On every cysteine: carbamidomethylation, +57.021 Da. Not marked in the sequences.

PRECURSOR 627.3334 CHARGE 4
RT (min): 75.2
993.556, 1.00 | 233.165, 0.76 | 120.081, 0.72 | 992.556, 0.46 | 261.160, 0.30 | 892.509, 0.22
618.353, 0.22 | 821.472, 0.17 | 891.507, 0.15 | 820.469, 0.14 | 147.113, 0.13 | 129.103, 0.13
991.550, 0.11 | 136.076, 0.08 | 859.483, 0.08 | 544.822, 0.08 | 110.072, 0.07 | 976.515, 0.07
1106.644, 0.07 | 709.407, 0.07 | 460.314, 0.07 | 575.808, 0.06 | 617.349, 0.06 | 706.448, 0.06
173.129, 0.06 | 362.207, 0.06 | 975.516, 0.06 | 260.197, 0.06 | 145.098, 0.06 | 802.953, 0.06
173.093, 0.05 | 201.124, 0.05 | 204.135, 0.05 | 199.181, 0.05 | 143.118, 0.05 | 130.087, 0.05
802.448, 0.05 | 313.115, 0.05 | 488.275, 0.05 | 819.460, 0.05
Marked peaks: 110.072 imm(H), 129.103 y1-H2O, 130.087 y1-NH3, 147.113 y1, 204.135 y2, 313.115 b3-NH3, 617.349 y11++, 709.407 y13++, 802.448 y15++, 802.953 y15++ M+1, 859.483 y16++
Best match: QNSATSSLNSVALHMEGLHIVIGK
P(correct): 90%
Not ruled out: -
Mods: none; Elemental formula: C107H180N32O35S; Explained intensity: 13%; Backbone bonds with an ion: 6 of 23; From protein: MAM and LDL-receptor class A domain-containing protein 1 isoform X1 (wu:fb63a08, A0AC58HW96); Neutral mass: 2505.304 Da; Order not fixed by the main ion series: Q1-L8, S10-V11, A12-L13, H14-I22

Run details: Sample origin: Danio rerio. Conditions of this sample: material: gastrointestinal tract. The digesting enzyme was trypsin. Mass spectrometer Q Exactive HF, fragmentation HCD.